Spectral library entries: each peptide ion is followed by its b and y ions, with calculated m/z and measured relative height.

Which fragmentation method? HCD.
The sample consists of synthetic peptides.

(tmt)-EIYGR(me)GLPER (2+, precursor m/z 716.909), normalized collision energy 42
(175.119, 100) (y1),
(359.213, 78) (b1),
(401.214, 23) (y3),
(431.753, 5) (b5++),
(460.264, 7) (b6++),
(472.297, 41) (b2),
(481.264, 2) (y8++),
(514.298, 6) (y4),
(516.806, 5) (b7++),
(537.806, 13) (y9++),
(565.332, 3) (b8++),
(571.320, 21) (y5),
(629.853, 16) (b9++),
(635.360, 24) (b3),
(692.382, 20) (b4),
(862.498, 3) (b5),
(919.520, 5) (b6),
(1032.604, 2) (b7),
(1074.605, 4) (y9),
(1258.699, 18) (b9)

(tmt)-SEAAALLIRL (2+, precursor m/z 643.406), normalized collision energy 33
(288.203, 9) (y2),
(317.202, 19) (b1),
(401.287, 5) (y3),
(446.245, 33) (b2),
(514.371, 4) (y4),
(517.282, 12) (b3),
(577.858, 100) (b9++),
(588.319, 21) (b4),
(627.455, 7) (y5),
(659.356, 55) (b5),
(698.492, 11) (y6),
(769.529, 12) (y7),
(772.440, 69) (b6),
(840.567, 25) (y8),
(885.524, 50) (b7),
(969.609, 15) (y9),
(998.608, 13) (b8)

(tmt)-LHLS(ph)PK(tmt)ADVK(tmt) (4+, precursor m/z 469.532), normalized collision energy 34
(240.660, 27) (b2++),
(297.202, 7) (b3++),
(343.254, 37) (b1),
(372.578, 12) (y6+++),
(376.276, 49) (y1),
(380.701, 12) (b4++),
(405.574, 17) (b6+++),
(429.253, 5) (b7+++),
(467.595, 8) (b8+++),
(475.344, 47) (y2),
(480.313, 87) (b2),
(509.837, 26) (y5++),
(511.625, 2) (y9+++),
(558.363, 100) (y6++),
(590.371, 27) (y3),
(641.862, 2) (y7++),
(643.375, 2) (b7++),
(661.408, 23) (y4)

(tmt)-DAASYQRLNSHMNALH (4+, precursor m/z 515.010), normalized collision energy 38
(156.077, 100) (y1),
(269.161, 8) (y2),
(340.198, 3) (y3),
(345.197, 10) (b1),
(361.674, 2) (y6++),
(416.234, 10) (b2),
(454.241, 5) (y4),
(487.271, 10) (b3),
(491.586, 9) (b11+++),
(511.267, 11) (b7++),
(535.266, 4) (b12+++),
(567.809, 3) (b8++),
(573.281, 19) (b13+++),
(574.303, 11) (b4),
(585.281, 6) (y5),
(596.960, 7) (b14+++),
(624.830, 17) (b9++),
(668.346, 27) (b10++),
(736.876, 13) (b11++),
(737.367, 12) (b5),
(859.418, 1) (b13++)

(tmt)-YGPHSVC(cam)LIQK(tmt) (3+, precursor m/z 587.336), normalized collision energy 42
(342.687, 76) (b4++),
(376.276, 78) (y1),
(386.203, 85) (b5++),
(393.234, 12) (b1),
(435.737, 5) (b6++),
(450.255, 100) (b2),
(504.334, 64) (y2),
(515.753, 10) (b7++),
(547.308, 41) (b3),
(617.418, 35) (y3),
(684.367, 14) (b4),
(730.502, 14) (y4),
(771.399, 11) (b5),
(890.533, 12) (y5)

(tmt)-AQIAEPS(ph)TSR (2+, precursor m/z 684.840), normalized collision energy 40
(175.119, 53) (y1),
(262.151, 13) (y2),
(301.207, 62) (b1),
(363.199, 12) (y3),
(429.266, 100) (b2),
(542.350, 57) (b3),
(613.387, 75) (b4),
(742.430, 90) (b5),
(839.482, 2) (b6)

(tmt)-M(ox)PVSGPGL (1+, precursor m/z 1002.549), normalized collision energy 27
(286.176, 10) (y3),
(343.198, 5) (y4),
(377.206, 74) (b1),
(430.230, 15) (y5),
(474.258, 4) (b2),
(573.327, 44) (b3),
(626.351, 100) (y7),
(660.359, 37) (b4),
(717.380, 40) (b5),
(871.455, 5) (b7)

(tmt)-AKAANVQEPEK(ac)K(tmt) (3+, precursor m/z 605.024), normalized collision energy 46
(376.276, 100) (y1),
(386.742, 27) (y4++),
(392.748, 6) (b6++),
(429.302, 58) (b2),
(500.339, 50) (b3),
(546.381, 68) (y2),
(571.377, 52) (b4),
(675.424, 40) (y3),
(685.419, 71) (b5),
(772.477, 78) (y4),
(784.488, 13) (b6),
(901.519, 5) (y5),
(912.546, 6) (b7)

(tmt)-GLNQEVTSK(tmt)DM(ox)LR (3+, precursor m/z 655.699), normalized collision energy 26
(175.119, 27) (y1),
(287.192, 6) (b1),
(288.203, 3) (y2),
(400.276, 8) (b2),
(435.238, 42) (y3),
(497.781, 2) (y6++),
(514.319, 9) (b3),
(548.305, 6) (y7++),
(550.265, 2) (y4),
(597.839, 30) (y8++),
(642.377, 16) (b4),
(708.417, 15) (b9++),
(726.390, 2) (y10++),
(765.930, 100) (b10++),
(771.420, 30) (b5),
(783.411, 4) (y11++),
(839.448, 8) (b11++),
(839.953, 11) (y12++),
(870.488, 6) (b6),
(895.990, 15) (b12++)